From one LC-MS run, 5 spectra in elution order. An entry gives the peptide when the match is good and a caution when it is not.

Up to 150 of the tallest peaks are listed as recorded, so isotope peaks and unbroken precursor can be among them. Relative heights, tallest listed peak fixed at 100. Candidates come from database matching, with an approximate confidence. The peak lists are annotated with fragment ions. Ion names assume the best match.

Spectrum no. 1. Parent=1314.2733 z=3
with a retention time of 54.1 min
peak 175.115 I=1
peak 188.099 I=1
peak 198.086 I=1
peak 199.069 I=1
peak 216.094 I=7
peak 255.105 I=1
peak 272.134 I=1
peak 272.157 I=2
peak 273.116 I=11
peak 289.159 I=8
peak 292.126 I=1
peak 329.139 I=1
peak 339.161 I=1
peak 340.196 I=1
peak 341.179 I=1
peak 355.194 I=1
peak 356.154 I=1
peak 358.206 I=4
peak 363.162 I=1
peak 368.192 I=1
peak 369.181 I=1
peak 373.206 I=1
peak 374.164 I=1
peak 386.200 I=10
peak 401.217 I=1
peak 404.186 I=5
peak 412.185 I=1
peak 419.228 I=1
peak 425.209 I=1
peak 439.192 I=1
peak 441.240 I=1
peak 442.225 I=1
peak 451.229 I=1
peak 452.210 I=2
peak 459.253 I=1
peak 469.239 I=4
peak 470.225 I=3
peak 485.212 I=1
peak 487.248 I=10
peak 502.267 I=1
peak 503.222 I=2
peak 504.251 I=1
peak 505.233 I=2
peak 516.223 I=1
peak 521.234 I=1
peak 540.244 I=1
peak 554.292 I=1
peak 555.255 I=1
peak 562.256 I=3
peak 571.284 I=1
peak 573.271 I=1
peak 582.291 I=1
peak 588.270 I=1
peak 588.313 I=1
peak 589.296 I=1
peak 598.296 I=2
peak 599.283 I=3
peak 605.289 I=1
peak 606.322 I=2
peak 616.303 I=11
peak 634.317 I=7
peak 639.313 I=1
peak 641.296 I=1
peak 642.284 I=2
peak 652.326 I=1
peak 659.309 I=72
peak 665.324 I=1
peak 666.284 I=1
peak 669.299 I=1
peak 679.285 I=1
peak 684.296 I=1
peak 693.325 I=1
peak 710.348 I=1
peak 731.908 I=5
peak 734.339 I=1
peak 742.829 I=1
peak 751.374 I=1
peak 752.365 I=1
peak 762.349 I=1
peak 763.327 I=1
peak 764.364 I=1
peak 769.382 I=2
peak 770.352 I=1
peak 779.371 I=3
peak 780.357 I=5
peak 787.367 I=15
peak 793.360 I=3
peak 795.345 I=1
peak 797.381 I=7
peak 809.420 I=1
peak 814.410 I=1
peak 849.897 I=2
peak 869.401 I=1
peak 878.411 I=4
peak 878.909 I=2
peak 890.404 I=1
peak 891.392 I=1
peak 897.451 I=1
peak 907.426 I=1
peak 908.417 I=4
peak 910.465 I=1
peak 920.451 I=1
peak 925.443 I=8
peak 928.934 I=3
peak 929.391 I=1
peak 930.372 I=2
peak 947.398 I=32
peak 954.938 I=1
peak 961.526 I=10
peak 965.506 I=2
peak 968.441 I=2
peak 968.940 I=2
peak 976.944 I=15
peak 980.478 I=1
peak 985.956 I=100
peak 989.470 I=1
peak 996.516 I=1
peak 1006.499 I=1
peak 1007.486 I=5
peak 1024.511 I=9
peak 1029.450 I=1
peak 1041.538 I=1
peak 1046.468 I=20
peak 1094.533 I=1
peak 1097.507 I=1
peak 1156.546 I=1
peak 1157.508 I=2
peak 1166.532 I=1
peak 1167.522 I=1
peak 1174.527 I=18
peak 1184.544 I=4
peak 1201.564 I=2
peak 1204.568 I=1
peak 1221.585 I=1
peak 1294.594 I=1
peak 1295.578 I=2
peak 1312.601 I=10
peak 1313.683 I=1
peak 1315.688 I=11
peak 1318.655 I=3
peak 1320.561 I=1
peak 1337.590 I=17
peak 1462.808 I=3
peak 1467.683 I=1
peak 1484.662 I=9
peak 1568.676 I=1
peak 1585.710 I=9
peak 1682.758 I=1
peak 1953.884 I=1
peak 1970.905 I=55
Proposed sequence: not identified
Precursor neutral mass: 3939.798 Da

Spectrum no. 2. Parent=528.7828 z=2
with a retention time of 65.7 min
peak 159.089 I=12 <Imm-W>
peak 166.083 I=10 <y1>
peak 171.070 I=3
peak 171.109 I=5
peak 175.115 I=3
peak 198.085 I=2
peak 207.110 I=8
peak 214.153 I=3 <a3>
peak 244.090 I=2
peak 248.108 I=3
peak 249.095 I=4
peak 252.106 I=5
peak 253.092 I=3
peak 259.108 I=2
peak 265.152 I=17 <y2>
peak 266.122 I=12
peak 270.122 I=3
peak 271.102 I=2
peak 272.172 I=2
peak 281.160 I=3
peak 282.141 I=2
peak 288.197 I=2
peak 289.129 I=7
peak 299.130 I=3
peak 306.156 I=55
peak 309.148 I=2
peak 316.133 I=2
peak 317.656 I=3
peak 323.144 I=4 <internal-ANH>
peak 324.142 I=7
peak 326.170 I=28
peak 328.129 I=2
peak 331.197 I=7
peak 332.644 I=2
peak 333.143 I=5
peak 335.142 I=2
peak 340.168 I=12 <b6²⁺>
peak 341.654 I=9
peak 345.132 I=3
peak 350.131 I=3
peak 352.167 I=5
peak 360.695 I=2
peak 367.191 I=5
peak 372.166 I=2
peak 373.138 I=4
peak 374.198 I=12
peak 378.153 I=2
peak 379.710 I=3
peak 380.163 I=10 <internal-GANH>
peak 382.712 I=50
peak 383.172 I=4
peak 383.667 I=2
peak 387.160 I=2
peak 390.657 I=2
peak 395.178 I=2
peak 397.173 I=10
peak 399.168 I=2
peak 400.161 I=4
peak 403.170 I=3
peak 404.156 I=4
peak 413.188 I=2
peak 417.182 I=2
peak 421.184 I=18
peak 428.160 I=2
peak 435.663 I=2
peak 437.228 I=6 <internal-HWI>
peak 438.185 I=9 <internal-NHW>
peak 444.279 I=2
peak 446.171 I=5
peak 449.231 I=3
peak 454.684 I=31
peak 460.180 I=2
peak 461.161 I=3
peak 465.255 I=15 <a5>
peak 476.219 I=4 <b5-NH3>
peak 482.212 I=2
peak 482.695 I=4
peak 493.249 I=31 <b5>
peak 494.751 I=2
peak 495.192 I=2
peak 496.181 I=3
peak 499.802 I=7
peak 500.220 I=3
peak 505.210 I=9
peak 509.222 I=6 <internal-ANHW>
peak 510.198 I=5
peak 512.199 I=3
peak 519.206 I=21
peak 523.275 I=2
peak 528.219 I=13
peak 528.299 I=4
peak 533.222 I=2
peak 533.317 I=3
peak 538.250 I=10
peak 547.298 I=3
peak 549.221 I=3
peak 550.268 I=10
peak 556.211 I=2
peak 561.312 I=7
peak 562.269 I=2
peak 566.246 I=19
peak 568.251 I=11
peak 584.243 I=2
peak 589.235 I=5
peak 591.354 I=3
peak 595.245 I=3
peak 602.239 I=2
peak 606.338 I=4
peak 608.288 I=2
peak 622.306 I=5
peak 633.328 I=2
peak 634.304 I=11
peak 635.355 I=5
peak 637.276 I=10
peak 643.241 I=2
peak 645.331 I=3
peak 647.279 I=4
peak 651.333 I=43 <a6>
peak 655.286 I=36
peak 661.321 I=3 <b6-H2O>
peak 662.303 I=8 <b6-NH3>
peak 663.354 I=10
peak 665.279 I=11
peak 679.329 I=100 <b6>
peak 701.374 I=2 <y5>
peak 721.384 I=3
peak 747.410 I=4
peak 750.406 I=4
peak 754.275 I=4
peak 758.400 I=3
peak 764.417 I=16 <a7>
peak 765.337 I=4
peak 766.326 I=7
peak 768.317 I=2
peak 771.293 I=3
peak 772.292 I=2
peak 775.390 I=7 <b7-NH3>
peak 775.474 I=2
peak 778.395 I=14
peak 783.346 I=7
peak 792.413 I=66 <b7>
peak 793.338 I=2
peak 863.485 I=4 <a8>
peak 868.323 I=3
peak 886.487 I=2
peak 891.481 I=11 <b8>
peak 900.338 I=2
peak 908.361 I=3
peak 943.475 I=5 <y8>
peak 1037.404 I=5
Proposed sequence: LGANHWIVF
Reliability: probable, 95%
Competing matches: n/a
Elemental formula: C52H73N13O11
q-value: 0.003
Precursor neutral mass: 1055.551 Da
Peptide ends: one end was not made by the enzyme

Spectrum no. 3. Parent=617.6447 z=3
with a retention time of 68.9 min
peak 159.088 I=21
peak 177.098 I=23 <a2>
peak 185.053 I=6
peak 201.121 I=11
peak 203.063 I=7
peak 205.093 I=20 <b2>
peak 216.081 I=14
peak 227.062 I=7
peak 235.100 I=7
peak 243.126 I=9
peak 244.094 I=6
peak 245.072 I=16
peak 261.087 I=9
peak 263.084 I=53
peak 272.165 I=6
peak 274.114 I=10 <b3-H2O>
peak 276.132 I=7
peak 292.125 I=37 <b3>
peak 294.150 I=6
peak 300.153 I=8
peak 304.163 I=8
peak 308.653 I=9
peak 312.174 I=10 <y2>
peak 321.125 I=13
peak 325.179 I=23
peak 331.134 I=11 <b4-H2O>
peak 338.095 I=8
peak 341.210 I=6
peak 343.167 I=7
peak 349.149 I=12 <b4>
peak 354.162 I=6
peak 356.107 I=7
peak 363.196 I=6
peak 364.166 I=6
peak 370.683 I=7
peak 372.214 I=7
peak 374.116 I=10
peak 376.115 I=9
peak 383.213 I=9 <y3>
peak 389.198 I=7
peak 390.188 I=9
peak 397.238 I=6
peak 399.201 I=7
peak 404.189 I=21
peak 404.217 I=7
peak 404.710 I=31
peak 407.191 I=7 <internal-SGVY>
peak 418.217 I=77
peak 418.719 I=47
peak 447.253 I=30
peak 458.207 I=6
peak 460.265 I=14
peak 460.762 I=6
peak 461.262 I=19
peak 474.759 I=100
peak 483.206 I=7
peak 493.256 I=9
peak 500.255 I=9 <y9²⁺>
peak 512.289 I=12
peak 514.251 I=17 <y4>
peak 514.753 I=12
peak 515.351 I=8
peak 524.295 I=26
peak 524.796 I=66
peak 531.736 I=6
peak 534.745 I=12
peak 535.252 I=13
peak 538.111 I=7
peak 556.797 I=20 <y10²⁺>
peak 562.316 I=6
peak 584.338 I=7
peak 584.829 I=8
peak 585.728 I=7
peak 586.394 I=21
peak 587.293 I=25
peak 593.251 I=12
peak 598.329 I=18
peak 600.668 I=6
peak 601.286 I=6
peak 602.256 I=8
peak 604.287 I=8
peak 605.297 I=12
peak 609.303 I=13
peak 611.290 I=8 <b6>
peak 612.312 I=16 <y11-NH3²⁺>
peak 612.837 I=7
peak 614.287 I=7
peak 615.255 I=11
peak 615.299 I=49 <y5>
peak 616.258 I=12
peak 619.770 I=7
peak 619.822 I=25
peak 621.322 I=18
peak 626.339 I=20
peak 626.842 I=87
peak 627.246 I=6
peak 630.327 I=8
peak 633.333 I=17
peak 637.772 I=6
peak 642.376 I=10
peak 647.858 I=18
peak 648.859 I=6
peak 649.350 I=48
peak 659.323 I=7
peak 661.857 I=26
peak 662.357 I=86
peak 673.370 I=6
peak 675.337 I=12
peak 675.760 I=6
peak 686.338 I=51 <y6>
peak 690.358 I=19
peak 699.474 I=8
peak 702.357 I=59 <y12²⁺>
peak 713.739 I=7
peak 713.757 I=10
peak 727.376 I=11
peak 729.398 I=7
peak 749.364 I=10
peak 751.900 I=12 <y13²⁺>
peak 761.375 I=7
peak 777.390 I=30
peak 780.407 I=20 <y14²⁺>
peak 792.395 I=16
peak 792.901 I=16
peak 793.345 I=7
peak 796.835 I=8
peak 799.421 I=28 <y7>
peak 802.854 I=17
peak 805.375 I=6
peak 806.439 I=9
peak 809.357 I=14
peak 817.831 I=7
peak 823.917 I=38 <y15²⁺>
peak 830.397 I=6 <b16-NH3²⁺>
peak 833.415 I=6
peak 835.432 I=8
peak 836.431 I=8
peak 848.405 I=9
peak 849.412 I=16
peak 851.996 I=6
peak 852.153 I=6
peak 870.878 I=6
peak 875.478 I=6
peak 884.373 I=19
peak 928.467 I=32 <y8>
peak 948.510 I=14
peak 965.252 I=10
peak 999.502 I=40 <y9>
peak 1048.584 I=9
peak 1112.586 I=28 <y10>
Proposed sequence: GFSGVYQLAELATMAHR
Reliability: secure, 99%
Competing matches: n/a
Elemental formula: C82H127N23O24S
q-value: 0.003
Precursor neutral mass: 1849.912 Da
Peptide ends: one end was not made by the enzyme

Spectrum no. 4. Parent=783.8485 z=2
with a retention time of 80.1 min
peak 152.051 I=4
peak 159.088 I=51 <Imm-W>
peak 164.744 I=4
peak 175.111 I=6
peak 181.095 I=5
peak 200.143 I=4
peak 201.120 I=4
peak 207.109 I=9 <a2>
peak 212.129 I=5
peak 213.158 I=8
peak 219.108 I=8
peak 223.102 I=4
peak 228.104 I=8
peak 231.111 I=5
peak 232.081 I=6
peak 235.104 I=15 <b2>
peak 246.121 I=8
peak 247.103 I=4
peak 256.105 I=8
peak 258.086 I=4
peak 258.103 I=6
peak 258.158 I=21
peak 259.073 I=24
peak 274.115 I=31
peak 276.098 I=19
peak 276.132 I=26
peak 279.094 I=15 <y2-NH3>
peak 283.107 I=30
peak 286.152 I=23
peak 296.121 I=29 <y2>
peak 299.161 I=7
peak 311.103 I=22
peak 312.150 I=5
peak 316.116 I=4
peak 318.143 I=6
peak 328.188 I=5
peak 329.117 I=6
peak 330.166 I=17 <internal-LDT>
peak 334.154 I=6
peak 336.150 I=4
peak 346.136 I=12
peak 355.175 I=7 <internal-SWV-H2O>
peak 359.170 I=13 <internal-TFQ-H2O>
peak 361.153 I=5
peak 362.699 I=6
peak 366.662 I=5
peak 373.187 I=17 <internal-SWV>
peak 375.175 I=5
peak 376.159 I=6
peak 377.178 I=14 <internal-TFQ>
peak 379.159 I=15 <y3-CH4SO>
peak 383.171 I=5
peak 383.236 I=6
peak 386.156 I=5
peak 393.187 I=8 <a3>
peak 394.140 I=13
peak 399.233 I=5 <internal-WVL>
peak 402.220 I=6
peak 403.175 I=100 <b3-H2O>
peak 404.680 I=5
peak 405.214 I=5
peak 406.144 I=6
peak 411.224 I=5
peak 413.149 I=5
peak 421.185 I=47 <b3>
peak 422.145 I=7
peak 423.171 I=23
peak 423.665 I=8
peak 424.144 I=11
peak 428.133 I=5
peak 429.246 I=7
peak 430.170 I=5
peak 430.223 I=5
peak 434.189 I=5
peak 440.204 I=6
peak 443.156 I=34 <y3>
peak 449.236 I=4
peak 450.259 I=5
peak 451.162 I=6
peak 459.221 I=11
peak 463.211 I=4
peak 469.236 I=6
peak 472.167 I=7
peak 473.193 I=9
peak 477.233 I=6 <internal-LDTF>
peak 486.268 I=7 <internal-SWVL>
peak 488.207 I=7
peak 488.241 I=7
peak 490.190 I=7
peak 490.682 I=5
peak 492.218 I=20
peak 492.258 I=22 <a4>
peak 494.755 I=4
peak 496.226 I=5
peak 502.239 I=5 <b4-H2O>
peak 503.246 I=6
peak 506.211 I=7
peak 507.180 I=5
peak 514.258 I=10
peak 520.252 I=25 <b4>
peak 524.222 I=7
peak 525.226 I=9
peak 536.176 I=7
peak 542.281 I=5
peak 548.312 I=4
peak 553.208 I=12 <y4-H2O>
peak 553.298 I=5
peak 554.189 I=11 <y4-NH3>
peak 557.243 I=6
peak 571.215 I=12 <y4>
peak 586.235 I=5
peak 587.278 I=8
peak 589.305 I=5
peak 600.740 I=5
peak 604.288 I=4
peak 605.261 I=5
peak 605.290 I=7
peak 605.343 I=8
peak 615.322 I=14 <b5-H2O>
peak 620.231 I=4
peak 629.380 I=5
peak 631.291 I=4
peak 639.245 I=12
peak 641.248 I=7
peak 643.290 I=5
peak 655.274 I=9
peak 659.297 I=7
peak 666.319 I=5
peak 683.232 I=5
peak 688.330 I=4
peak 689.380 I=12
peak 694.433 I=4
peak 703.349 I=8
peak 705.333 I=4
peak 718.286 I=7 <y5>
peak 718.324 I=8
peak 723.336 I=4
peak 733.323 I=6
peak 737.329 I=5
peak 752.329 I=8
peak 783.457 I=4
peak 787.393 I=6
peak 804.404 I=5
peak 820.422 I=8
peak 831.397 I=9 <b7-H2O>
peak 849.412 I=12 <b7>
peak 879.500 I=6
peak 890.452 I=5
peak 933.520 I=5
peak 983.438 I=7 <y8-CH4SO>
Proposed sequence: FSWVLDTFQM[+15.9949]YN
Reliability: secure, 99%
Competing matches: n/a
Elemental formula: C74H99N15O21S
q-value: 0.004
Precursor neutral mass: 1565.682 Da
Peptide ends: one end was not made by the enzyme

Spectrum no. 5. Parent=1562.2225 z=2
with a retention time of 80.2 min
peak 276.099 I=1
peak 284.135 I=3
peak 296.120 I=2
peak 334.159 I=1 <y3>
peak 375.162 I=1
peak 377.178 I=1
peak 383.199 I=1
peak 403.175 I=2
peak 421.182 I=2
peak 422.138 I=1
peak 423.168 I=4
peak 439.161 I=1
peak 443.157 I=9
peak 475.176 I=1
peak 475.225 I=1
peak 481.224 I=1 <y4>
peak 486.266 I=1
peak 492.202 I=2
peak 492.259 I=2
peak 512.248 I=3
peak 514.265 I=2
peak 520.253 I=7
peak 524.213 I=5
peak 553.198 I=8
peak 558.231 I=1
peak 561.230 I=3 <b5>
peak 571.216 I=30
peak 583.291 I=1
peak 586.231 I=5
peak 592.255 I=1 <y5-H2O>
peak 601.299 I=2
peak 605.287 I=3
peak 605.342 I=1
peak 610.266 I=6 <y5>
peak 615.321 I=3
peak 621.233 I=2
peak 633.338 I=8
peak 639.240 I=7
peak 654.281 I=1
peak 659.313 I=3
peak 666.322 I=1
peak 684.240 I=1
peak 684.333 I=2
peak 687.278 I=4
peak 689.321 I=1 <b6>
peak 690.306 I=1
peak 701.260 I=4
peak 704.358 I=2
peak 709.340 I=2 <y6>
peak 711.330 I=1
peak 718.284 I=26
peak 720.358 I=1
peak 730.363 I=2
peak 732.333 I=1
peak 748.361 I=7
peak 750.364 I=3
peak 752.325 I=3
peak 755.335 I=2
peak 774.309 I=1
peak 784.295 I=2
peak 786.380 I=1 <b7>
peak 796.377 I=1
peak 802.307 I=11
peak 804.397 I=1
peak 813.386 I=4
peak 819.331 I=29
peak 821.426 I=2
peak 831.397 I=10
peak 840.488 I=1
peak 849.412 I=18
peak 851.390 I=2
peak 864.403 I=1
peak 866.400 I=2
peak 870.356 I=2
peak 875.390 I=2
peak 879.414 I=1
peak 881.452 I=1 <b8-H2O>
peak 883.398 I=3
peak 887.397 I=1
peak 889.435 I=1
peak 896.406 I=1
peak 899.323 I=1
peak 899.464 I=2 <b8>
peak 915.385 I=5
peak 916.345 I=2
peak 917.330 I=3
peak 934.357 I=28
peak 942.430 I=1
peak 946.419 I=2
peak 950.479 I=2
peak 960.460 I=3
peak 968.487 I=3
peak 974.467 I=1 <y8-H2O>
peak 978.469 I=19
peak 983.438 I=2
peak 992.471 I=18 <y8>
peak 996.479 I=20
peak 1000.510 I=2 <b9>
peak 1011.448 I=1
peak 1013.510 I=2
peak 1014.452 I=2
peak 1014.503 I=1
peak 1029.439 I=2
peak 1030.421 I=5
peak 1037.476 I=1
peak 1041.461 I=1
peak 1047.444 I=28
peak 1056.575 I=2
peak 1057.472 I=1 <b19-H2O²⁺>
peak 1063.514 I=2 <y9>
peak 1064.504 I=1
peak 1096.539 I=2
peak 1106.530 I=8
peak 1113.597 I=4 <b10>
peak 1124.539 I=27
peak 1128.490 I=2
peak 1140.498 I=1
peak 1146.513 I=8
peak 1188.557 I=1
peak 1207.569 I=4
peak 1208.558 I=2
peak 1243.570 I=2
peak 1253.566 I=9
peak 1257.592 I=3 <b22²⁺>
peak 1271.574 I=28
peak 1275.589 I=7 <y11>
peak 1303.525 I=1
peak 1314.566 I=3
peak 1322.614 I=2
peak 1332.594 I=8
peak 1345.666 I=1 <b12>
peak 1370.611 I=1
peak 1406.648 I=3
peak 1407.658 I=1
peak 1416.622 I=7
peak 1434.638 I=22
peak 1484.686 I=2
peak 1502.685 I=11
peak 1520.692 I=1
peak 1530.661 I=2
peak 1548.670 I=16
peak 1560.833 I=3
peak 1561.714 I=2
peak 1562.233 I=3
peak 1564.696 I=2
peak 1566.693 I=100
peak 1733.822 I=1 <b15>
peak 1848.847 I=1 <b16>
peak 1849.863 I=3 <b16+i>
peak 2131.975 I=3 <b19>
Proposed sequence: C[+57.0215]ITADKPLTLTMQMEDPDAPWVEFSEV
Reliability: probable, 90%
Competing matches: n/a
Elemental formula: C137H211N31O46S3
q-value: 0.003
Precursor neutral mass: 3122.430 Da
Peptide ends: one end was not made by the enzyme

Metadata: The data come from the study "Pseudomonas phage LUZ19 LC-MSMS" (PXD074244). Sample origin: Pseudomonas phage LUZ19. SDT buffer lysis (SDS, DTT, 95°C), FASP trypsin digestion; nanoLC on Acclaim PepMap C18 (100 min gradient) with Impact II QTOF, CaptiveSpray nanoBooster, data-dependent CID MS/MS. Enzyme: trypsin. Recorded on impact II.